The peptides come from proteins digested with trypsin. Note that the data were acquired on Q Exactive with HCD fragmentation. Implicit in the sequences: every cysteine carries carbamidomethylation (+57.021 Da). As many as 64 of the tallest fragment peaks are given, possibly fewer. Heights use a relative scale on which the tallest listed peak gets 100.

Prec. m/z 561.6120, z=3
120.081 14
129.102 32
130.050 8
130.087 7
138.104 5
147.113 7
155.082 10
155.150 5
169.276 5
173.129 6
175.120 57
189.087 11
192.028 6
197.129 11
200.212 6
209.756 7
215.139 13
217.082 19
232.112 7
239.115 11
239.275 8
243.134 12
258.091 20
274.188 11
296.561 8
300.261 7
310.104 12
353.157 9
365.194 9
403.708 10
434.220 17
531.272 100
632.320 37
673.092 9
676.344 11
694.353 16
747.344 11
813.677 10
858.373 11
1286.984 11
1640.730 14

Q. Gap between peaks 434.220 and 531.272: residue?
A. A residue mass of 97.053, that of proline (P), matches the observed gap of 97.052.

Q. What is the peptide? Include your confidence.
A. INHTVELEDTPCVR, 0.99

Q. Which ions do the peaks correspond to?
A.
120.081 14 n/a
129.102 32 n/a
130.050 8 n/a
130.087 7 n/a
138.104 5 n/a
147.113 7 n/a
155.082 10 n/a
155.150 5 n/a
169.276 5 n/a
173.129 6 n/a
175.120 57 y1
189.087 11 DT-CO internal
192.028 6 n/a
197.129 11 n/a
200.212 6 n/a
209.756 7 n/a
215.139 13 EL-CO internal
217.082 19 DT internal
232.112 7 n/a
239.115 11 HT internal
239.275 8 n/a
243.134 12 EL internal
258.091 20 PC internal
274.188 11 y2
296.561 8 n/a
300.261 7 n/a
310.104 12 n/a
353.157 9 NHT internal
365.194 9 b3
403.708 10 n/a
434.220 17 y3
531.272 100 y4
632.320 37 y5
673.092 9 n/a
676.344 11 b6-H2O
694.353 16 b6
747.344 11 y6
813.677 10 n/a
858.373 11 y7-H2O
1286.984 11 n/a
1640.730 14 n/a